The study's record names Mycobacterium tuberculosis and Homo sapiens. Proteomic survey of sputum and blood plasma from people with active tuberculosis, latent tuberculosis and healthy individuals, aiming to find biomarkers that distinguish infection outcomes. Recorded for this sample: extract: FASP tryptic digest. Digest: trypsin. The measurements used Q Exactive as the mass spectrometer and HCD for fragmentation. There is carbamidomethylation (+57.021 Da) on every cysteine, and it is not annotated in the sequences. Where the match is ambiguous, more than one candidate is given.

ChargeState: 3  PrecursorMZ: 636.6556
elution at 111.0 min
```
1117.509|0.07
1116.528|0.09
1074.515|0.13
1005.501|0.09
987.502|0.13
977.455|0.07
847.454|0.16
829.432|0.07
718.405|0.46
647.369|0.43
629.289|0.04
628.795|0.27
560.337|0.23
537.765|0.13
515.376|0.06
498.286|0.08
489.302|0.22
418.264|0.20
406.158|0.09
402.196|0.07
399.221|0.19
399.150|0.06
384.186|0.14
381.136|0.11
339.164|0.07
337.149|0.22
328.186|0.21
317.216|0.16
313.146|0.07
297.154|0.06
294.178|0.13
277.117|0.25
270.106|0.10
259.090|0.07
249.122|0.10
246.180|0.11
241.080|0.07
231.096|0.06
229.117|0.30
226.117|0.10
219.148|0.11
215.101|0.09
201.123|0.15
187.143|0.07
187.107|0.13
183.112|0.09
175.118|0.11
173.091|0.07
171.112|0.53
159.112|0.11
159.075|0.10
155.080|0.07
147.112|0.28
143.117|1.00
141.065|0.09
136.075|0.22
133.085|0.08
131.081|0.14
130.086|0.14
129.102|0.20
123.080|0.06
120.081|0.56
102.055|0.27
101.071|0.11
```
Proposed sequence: AVLDVFEEGTEASAATAVK (almost certain)
Formula: C83H134N20O31; Share of listed intensity explained: 72%; Bonds covered: 12 of 18; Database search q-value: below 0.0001; Protein match: Alpha-1-antichymotrypsin (SERPINA3, P01011); Protein positions: 361-379; Protein's organism: Homo sapiens
Peak labels:
```
1117.509|0.07 "?"
1116.528|0.09 "?"
1074.515|0.13 "?"
1005.501|0.09 "?"
987.502|0.13 "y(11)-H2O"
977.455|0.07 "?"
847.454|0.16 "y(9)"
829.432|0.07 "y(9)-H2O"
718.405|0.46 "y(8)"
647.369|0.43 "y(7)"
629.289|0.04 "?"
628.795|0.27 "?"
560.337|0.23 "y(6)"
537.765|0.13 "?"
515.376|0.06 "?"
498.286|0.08 "b(5)"
489.302|0.22 "y(5)"
418.264|0.20 "y(4)"
406.158|0.09 "int FEE"
402.196|0.07 "?"
399.221|0.19 "b(4)"
399.150|0.06 "?"
384.186|0.14 "?"
381.136|0.11 "?"
339.164|0.07 "?"
337.149|0.22 "?"
328.186|0.21 "int VLD"
317.216|0.16 "y(3)"
313.146|0.07 "?"
297.154|0.06 "?"
294.178|0.13 "?"
277.117|0.25 "int FE"
270.106|0.10 "?"
259.090|0.07 "int EE"
249.122|0.10 "int FE-CO"
246.180|0.11 "y(2)"
241.080|0.07 "int EE-H2O"
231.096|0.06 "int TE"
229.117|0.30 "int LD"
226.117|0.10 "?"
219.148|0.11 "?"
215.101|0.09 "int DV"
201.123|0.15 "y(4)-NH3++"
187.143|0.07 "?"
187.107|0.13 "int DV-CO"
183.112|0.09 "?"
175.118|0.11 "?"
173.091|0.07 "int AT"
171.112|0.53 "b(2)"
159.112|0.11 "y(3)++"
159.075|0.10 "int GT"
155.080|0.07 "int AT-H2O"
147.112|0.28 "y(1)"
143.117|1.00 "a(2)"
141.065|0.09 "int GT-H2O"
136.075|0.22 "?"
133.085|0.08 "?"
131.081|0.14 "int GT-CO"
130.086|0.14 "y(1)-NH3"
129.102|0.20 "y(1)-H2O"
123.080|0.06 "?"
120.081|0.56 "imm. F"
102.055|0.27 "imm. E"
101.071|0.11 "?"
```